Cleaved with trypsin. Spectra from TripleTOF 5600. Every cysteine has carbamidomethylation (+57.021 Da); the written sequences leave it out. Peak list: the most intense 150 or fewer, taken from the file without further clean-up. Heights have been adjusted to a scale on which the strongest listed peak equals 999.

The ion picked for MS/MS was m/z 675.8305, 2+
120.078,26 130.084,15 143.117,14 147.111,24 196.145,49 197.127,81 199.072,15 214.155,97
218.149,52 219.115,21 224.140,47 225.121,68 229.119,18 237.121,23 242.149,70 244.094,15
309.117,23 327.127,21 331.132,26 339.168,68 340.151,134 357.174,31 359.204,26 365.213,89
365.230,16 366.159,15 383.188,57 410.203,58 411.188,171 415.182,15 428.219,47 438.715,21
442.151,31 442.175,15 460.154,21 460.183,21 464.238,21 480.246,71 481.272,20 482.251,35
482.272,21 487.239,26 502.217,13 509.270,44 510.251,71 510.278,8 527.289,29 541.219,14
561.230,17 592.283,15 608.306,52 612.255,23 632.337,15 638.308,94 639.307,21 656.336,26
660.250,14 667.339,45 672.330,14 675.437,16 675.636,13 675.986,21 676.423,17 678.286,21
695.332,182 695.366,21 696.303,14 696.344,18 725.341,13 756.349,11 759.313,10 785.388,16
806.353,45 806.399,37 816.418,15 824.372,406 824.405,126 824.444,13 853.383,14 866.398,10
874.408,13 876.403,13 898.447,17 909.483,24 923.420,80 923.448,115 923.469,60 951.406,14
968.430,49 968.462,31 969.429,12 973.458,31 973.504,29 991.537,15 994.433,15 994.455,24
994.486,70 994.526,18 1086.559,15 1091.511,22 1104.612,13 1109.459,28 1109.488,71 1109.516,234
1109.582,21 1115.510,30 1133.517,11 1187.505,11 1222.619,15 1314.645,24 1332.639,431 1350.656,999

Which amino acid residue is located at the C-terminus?
That is lysine (K).

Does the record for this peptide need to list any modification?
The answer is no.

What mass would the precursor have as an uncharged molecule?
By the relation M = (m/z − 1.00728) × 2, M is 1349.646 Da.

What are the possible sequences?
QLDAVESQDFAK - near certain, 99%

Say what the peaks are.
120.078 = immonium F, 130.084 = y1-NH3, 147.111 = y1, 214.155 = a2, 218.149 = y2, 219.115 = internal-FA, 224.140 = b2-H2O, 225.121 = b2-NH3, 229.119 = internal-LD, 242.149 = b2, 244.094 = internal-QD, 339.168 = b3-H2O, 340.151 = b3-NH3, 357.174 = b3, 365.213 = y3, 410.203 = b4-H2O, 411.188 = b4-NH3, 415.182 = internal-DAVE, 428.219 = b4, 480.246 = y4, 509.270 = b5-H2O, 510.251 = b5-NH3, 510.278 = b5-H2O isotope, 527.289 = b5, 608.306 = y5, 638.308 = b6-H2O, 639.307 = b6-H2O isotope, 656.336 = b6, 695.332 = y6, 725.341 = b7-H2O, 806.353 = y7-H2O, 824.372 = y7, 923.448 = y8, 968.430 = b9-H2O, 969.429 = b9-H2O isotope, 994.486 = y9, 1091.511 = y10-H2O, 1109.516 = y10, 1115.510 = b10-H2O, 1133.517 = b10, 1187.505 = b11-NH3, 1222.619 = y11, 1350.656 = precursor

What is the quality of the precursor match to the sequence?
The computed m/z is 675.8304; the error is therefore +0.1 ppm.

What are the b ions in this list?
b2, b3, b4, b5, b6 and b10.

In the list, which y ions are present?
y1, y2, y3, y4, y5, y6, y7, y8, y9, y10 and y11.

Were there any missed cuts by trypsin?
No site was missed.